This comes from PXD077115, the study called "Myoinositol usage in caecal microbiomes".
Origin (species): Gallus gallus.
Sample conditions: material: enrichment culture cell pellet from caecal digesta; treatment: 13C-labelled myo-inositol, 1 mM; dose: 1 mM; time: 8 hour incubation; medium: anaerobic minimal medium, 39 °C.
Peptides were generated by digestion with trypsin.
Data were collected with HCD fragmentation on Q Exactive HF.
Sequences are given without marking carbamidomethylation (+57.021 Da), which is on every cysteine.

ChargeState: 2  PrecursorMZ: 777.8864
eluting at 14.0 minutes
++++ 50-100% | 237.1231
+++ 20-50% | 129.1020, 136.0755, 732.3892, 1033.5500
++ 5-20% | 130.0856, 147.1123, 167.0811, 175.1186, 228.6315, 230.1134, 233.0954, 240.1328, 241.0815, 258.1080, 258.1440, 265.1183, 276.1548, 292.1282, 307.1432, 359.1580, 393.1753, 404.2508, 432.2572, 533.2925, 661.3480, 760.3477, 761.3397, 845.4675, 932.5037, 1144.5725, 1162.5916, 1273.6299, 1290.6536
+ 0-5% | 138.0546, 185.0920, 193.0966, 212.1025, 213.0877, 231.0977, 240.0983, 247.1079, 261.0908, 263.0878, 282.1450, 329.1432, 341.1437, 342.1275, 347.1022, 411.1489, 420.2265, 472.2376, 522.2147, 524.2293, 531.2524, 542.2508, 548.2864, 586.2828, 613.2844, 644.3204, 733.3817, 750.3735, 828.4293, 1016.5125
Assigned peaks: 147.1123 y1 +K, 276.1548 y2 +E, 404.2508 y3 +K, 533.2925 y4 +E, 661.3480 y5 +Q, 732.3892 y6 +A, 845.4675 y7 +L, 932.5037 y8 +S, 1033.5500 y9 +T, 1162.5916 y10 +E, 1290.6536 y11 +Q, 265.1183 b2 +TY, 393.1753 b3 +Q, 522.2147 b4 +E, 129.1020 y1-H2O, 130.0856 y1-NH3, 258.1440 y2-H2O, 644.3204 y5-NH3, 1016.5125 y9-NH3, 1144.5725 y10-H2O, 1273.6299 y11-NH3, 247.1079 b2-H2O, 237.1231 a2, 213.0877 int ET-H2O, 230.1134 int QE-CO, 231.0977 int ET, 240.0983 int QE-H2O, 258.1080 int QE, 292.1282 int YQ, 329.1432 int AQE, 341.1437 int QET-H2O, 359.1580 int QET, 136.0755 immonium Y
Best hit: TYQETSLAQEKEK
Probability correct: 0.99
Modified residues: none
Formula: C66H107N17O26
Monoisotopic mass: 1553.7573 Da
Precursor mass error: +0.6 ppm
Matched intensity: 75%
Cleavages seen: 11 of 12
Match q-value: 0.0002
Species: Gallus gallus
Order not fixed by the main ion series: T1-Y2